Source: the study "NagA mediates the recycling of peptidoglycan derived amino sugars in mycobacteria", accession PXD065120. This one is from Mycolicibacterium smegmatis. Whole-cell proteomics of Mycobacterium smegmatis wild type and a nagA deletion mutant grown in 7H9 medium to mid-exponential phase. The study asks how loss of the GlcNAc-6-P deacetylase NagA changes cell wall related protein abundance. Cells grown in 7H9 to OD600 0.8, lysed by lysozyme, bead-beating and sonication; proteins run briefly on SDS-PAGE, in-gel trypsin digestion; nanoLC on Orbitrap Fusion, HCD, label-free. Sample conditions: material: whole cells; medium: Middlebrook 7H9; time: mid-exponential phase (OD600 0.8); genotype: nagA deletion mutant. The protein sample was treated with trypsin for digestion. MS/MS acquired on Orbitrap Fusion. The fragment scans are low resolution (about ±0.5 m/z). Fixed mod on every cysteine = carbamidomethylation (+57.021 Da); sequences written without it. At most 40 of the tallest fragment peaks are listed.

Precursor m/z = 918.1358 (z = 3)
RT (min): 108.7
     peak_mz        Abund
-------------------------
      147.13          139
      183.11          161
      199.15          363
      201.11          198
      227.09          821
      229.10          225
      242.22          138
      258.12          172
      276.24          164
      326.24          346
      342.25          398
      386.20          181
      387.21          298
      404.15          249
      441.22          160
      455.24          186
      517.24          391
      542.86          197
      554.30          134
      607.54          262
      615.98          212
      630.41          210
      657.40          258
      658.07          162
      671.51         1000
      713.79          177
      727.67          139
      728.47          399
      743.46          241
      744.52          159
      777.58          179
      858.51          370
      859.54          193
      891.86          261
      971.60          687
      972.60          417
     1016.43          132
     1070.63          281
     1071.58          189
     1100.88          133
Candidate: LDPEVYDIHDDEQLVLDLLLQEK [very strong, 99%]
Molecular formula: C123H194N28O43; Calculated monoisotopic mass: 2751.3855 Da; Backbone bonds with an ion: 13 of 22; Observed mass: 2751.386 Da
Explained peaks: 971.60 -> y8, 972.60 -> y8 iso1, 517.24 -> y4, 858.51 -> y7, 326.24 -> b3, 387.21 -> y3-NH3, 1070.63 -> y9, 891.86 -> b15²⁺, 404.15 -> y3, 743.46 -> y6, 229.10 -> b2, 630.41 -> y5, 201.11 -> a2, 859.54 -> y7 iso1, 1071.58 -> y9 iso1, 455.24 -> b4, 386.20 -> y3-H2O, 258.12 -> y2-H2O, 276.24 -> y2, 147.13 -> y1, 554.30 -> b5